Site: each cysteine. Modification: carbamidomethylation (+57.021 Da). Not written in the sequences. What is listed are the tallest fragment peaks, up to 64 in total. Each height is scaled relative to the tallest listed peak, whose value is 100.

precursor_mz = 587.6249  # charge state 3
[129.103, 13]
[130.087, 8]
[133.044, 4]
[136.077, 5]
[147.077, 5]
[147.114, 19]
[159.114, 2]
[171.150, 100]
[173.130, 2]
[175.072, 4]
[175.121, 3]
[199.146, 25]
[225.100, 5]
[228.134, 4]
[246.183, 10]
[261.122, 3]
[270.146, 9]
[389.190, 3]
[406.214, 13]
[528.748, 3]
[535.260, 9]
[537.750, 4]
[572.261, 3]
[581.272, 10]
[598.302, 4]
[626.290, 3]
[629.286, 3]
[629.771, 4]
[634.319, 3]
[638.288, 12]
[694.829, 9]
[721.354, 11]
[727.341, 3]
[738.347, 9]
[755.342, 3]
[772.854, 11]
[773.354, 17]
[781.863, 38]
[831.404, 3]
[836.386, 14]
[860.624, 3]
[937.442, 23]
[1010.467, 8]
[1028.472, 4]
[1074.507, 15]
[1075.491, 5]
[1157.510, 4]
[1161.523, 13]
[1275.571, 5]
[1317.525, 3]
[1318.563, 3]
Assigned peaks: 129.103 (y(1)-H2O) | 130.087 (y(1)-NH3) | 133.044 (imm C(cam)) | 147.077 (int(SS-CO)) | 147.114 (y(1)) | 171.150 (a(2)) | 175.072 (int(SS)) | 199.146 (b(2)) | 225.100 (int(SH)) | 228.134 (int(LN)) | 246.183 (y(2)) | 389.190 (y(3)-NH3) | 406.214 (y(3)) | 528.748 (y(9)-H2O^2) | 535.260 (y(4)) | 537.750 (y(9)^2) | 572.261 (y(10)-H2O^2) | 581.272 (y(10)^2) | 629.286 (y(11)-H2O^2) | 629.771 (y(11)-NH3^2) | 634.319 (y(5)) | 638.288 (y(11)^2) | 694.829 (y(12)^2) | 721.354 (y(6)) | 738.347 (y(13)^2) | 772.854 (y(14)-H2O^2) | 773.354 (y(14)-NH3^2) | 781.863 (y(14)^2) | 831.404 (y(15)^2) | 836.386 (y(7)) | 937.442 (y(8)) | 1074.507 (y(9)) | 1161.523 (y(10)) | 1275.571 (y(11))
Possible sequences:
#1 VVSSLNSHTDSVECVK, 99%
Chemical formula: C72H121N21O28S
Theoretical neutral mass: 1759.8411 Da
Explained intensity: 87%
Bond coverage: 15 of 15
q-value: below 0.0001
Observed mass: 1759.853 Da
Stretches of unproven order: none

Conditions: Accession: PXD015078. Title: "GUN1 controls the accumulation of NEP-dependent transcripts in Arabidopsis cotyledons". This sample is of Arabidopsis thaliana origin. The digesting enzyme was trypsin. Data acquired on Q Exactive.